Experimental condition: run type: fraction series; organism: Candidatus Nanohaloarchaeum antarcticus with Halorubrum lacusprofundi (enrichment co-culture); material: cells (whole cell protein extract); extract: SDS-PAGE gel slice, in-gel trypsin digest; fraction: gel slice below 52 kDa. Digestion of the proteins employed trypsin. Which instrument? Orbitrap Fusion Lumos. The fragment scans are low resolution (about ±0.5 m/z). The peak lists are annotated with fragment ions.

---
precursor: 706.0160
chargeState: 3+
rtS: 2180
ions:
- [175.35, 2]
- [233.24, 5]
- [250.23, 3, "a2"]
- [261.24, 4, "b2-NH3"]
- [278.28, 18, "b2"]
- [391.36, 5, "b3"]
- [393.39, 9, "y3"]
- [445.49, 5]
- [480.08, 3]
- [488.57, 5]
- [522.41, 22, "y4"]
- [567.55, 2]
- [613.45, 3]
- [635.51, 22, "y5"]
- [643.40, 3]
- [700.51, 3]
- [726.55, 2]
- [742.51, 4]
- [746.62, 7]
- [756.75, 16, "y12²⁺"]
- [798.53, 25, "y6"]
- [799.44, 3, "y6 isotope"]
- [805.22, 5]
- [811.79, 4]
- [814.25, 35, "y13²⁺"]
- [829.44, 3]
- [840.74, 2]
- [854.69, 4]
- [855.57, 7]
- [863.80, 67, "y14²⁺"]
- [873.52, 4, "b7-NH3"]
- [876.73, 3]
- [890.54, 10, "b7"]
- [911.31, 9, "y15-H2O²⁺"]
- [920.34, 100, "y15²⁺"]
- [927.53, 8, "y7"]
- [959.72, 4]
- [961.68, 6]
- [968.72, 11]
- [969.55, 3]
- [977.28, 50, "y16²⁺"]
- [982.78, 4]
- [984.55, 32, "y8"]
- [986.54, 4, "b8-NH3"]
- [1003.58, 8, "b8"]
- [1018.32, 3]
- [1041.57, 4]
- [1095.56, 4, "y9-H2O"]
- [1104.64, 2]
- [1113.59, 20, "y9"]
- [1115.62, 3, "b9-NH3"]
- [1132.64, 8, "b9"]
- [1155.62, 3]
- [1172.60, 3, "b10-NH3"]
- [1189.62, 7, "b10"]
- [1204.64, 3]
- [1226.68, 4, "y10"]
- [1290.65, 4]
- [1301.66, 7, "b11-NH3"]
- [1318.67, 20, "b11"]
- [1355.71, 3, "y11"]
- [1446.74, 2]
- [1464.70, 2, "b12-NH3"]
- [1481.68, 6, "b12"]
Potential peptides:
* YNLVDREIEGEYLEFAR [confident, 99%]
Modified residues: none
Monoisotopic mass: 2115.0273 Da
Share of listed intensity explained: 82%
Cleavages seen: 14 of 16
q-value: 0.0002
Measured neutral mass: 2115.026 Da
Residues whose order the peaks leave open: F15-R17